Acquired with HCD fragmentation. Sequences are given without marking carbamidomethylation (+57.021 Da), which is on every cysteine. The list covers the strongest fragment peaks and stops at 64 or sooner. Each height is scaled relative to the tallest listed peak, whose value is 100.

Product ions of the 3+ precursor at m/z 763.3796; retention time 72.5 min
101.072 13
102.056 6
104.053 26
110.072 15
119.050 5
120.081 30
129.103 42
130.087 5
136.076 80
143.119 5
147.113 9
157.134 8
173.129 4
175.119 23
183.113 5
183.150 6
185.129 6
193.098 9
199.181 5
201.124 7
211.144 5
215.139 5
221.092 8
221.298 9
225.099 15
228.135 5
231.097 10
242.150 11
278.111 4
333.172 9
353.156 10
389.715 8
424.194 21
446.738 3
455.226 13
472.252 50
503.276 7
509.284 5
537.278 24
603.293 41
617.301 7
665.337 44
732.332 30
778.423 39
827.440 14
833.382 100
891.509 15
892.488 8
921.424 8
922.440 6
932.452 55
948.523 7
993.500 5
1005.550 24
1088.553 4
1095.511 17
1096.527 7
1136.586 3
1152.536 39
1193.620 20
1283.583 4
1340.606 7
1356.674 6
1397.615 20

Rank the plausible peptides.
SHQAIQILGGMGYVTEMPAER (prob. 99%)

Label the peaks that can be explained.
101.072 [immonium Q] | 102.056 [immonium E] | 104.053 [immonium M] | 110.072 [immonium H] | 136.076 [immonium Y] | 157.134 [internal AI-CO] | 173.129 [internal VT-CO] | 175.119 [y1] | 183.113 [internal VT-H2O] | 185.129 [internal AI] | 193.098 [internal GY-CO] | 201.124 [internal VT] | 221.092 [internal GY] | 225.099 [b2] | 228.135 [internal LGG] | 231.097 [internal TE] | 242.150 [internal IQ] | 333.172 [b6++] | 353.156 [b3] | 389.715 [b7++] | 424.194 [b4] | 455.226 [y4-NH3] | 472.252 [y4] | 503.276 [b10++] | 509.284 [a5] | 537.278 [b5] | 603.293 [y5] | 665.337 [b6] | 732.332 [y6] | 778.423 [b7] | 833.382 [y7] | 891.509 [b8] | 932.452 [y8] | 948.523 [b9] | 1005.550 [b10] | 1095.511 [y9] | 1136.586 [b11] | 1152.536 [y10] | 1193.620 [b12] | 1283.583 [y11] | 1340.606 [y12] | 1356.674 [b13] | 1397.615 [y13]

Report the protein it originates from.
Short-chain specific acyl-CoA dehydrogenase, mitochondrial (ACADS, P16219), residues 360 to 380.